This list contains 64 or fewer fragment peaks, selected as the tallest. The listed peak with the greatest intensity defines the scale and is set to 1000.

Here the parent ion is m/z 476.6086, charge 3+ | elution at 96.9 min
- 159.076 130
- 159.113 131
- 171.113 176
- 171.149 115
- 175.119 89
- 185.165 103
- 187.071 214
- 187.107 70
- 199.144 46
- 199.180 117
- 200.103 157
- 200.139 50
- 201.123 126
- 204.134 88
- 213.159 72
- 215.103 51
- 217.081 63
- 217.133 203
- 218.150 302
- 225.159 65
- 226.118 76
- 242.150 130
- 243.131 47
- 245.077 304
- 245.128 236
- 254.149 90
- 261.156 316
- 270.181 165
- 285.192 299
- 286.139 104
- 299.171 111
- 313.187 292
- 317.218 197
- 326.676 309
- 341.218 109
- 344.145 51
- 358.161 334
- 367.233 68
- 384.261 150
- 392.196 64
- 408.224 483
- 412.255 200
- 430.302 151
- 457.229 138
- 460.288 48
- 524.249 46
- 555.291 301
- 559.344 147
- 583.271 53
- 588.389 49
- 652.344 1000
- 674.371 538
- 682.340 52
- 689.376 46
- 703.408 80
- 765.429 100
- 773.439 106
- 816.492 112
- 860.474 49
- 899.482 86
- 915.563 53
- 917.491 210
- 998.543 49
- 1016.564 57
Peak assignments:
y_2 +AK 218.150
y_3 +V 317.218
y_3 2+ 159.113
y_4 +L 430.302
y_5 +E 559.344
y_6 +D 674.371
y_7 +V 773.439
y_8 +S 860.474
y_9 +G 917.491
y_10 +V 1016.564
b_3 +AAG 200.103
b_4 +I 313.187
b_5 +V 412.255
y_2-H2O 200.139
y_2-NH3 201.123
y_9-H2O 899.482
y_10-H2O 998.543
a_4 285.192
a_5 384.261
int. AGI 242.150
int. GIV 270.181
int. AGIV 341.218
int. VDE 344.145
int. DEL 358.161
int. VDEL 457.229
Call: AAGIVVGSVDELVAK
Conf.: very strong, 99%
Modifications: none | Molecular formula: C63H110N16O21 | Calculated monoisotopic mass: 1426.8031 Da | Explained intensity: 42% | Protein: Electron transfer flavoprotein subunit beta (etfB, Q5LVI1) | Stretches of unproven order: A1-G3, A14-K15
Likely co-fragmented peptide: ADLPFFGGK [z=2] - b_2 187.071, y_2 204.134, y_3 261.156, y_4 408.224, y_5 555.291, y_6 652.344, y_7 765.429

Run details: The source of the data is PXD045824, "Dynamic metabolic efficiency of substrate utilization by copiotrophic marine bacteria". Species in the dataset: Alteromonas macleodii and Ruegeria pomeroyi DSS-3. Recorded for this sample: strain: DSS-3; material: cells; medium: glucose + acetate. The peptides result from digestion with trypsin. The measurements were made on Orbitrap Fusion.